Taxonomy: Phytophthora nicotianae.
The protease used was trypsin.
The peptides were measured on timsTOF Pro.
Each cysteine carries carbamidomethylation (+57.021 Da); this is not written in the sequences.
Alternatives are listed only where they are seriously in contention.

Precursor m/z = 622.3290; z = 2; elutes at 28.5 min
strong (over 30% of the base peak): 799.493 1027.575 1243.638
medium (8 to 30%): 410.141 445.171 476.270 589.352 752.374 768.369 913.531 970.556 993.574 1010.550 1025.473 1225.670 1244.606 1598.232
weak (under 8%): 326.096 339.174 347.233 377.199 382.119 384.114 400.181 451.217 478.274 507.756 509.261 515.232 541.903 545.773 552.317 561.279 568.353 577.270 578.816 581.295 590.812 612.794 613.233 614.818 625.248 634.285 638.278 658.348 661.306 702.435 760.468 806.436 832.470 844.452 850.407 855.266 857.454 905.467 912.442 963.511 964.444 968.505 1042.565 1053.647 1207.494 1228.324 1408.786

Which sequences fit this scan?
#1 SEGGNPLLESLK - confident

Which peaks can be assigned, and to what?
347.233 -> y_3+; 476.270 -> y_4+; 589.352 -> y_5+; 702.435 -> y_6+; 799.493 -> y_7+; 913.531 -> y_8+; 970.556 -> y_9+; 1027.575 -> y_10+; 578.816 -> y_11++; 445.171 -> b_5+; 1010.550 -> y_10-NH3+; 638.278 -> b_7-NH3+

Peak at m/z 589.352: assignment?
The ion at m/z 589.352 is y_5+, corresponding to the last 5 residues (LESLK), charge 1+.